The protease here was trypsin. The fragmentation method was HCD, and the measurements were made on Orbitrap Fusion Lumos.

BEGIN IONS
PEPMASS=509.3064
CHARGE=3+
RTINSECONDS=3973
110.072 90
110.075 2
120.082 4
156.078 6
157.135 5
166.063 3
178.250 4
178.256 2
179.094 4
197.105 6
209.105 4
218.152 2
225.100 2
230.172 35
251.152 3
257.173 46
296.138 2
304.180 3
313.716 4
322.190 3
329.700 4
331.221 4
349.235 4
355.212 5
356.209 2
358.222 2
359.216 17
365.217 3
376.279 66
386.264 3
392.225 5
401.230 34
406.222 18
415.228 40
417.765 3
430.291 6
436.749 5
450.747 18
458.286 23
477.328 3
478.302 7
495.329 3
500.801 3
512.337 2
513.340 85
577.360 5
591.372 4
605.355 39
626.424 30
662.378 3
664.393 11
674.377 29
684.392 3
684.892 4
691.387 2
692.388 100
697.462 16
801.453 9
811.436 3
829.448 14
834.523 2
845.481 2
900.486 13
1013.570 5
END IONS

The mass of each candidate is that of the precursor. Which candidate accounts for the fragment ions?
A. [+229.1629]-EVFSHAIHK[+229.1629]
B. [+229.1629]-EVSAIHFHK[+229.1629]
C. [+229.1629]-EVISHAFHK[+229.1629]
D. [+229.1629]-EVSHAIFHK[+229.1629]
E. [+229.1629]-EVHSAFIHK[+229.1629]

Pick A, [+229.1629]-EVFSHAIHK[+229.1629]. How many b and y ions does each candidate match? 18 for A, 6 for B, 6 for C, 6 for D and 10 for E.

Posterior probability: 99%
Peak identities: imm H 110.072, imm F 120.082, int. SH-CO 197.105, int. HA 209.105, int. SH 225.100, tag ion 230.172, int. IH 251.152, y2++ 257.173, int. SHA 296.138, y3++ 313.716, int. HAI 322.190, a1 331.221, y4++ 349.235, b1 359.216, y1 376.279, b5-H2O++ 406.222, b5++ 415.228, y5++ 417.765, a2 430.291, b6++ 450.747, b2 458.286, y2-H2O 495.329, y2 513.340, a3 577.360, b3 605.355, y3 626.424, a4 664.393, b4-H2O 674.377, b4 692.388, y4 697.462, a5 801.453, b5-H2O 811.436, b5 829.448, y5 834.523, b6 900.486, b7 1013.570